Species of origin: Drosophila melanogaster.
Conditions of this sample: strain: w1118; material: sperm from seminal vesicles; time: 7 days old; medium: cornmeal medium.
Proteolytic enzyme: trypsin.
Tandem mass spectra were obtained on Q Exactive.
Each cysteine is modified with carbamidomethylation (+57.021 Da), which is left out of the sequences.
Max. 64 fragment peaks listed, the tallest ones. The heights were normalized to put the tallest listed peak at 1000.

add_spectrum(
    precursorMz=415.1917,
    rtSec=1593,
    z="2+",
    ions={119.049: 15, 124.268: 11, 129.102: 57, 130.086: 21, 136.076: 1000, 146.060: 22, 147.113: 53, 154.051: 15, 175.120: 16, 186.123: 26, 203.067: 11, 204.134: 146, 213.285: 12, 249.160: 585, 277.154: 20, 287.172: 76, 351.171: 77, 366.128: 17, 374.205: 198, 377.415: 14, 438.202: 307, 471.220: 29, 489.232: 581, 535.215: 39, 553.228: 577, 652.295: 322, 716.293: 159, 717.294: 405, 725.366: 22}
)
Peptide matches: {"LYDSM(ox)GK": "99%"}
Molecular formula: C35H56N8O13S; Precursor mass error: +0.1 ppm; Share of listed intensity explained: 88%; Bond coverage: 6 of 6; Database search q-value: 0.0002; Protein's organism: Drosophila melanogaster; Measured neutral mass: 828.369 Da; Residues whose order the peaks leave open: none
Fragment annotation: 129.10 [y1-H2O] | 130.09 [y1-NH3] | 136.08 [imm Y] | 147.11 [y1] | 186.12 [y2-H2O] | 203.07 [internal DS] | 204.13 [y2] | 249.16 [a2] | 277.15 [b2] | 287.17 [y3-CH4SO] | 351.17 [y3] | 366.13 [internal YDS] | 374.21 [y4-CH4SO] | 438.20 [y4] | 489.23 [y5-CH4SO] | 535.22 [y5-H2O] | 553.23 [y5] | 652.30 [y6-CH4SO] | 716.29 [y6]